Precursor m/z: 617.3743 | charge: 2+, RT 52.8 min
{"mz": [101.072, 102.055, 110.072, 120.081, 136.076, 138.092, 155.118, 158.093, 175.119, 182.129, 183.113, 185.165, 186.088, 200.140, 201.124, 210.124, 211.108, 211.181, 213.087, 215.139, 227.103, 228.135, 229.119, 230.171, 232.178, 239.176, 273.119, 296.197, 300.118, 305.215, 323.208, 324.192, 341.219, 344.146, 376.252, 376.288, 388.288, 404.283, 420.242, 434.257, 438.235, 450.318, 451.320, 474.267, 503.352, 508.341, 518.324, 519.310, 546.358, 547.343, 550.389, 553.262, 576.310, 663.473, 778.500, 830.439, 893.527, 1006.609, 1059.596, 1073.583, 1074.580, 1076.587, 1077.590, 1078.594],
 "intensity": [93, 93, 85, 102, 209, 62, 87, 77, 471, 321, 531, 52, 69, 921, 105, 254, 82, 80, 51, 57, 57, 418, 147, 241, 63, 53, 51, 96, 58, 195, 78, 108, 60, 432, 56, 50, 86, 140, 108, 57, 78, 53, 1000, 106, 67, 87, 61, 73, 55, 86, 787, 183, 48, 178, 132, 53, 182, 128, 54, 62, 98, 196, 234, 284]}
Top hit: QVIDDIVK[TMTpro]
Est. probability: 0.99
Close rivals: none found
Modified residues: a TMTpro tag on K8 | Elemental formula: C49[13C]7H97N11[15N]2O17 | Share of listed intensity explained: 52% | Protein match: ATP synthase subunit delta, chloroplastic (ATPD, Q9SSS9) | Organism: Arabidopsis thaliana | Neutral mass: 1232.734 Da
Peak identities: y1 +K[TMTpro] = 451.32, y2 +V = 550.39, y3 +I = 663.47, y4 +D = 778.50, y5 +D = 893.53, y6 +I = 1006.61, b2 +QV = 228.14, b3 +I = 341.22, b2-H2O = 210.12, b2-NH3 = 211.11, b3-H2O = 323.21, b3-NH3 = 324.19, b4-H2O = 438.24, b5-H2O = 553.26, a1 = 101.07, a2 = 200.14, int. ID-CO = 201.12, int. ID = 229.12, int. IDD = 344.15, cleaved tag = 305.22

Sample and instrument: The sample derives from Arabidopsis thaliana. The sample: material: seedlings; medium: MS solid medium. The proteins underwent trypsin digestion. MS/MS on Q Exactive HF, fragmentation by HCD.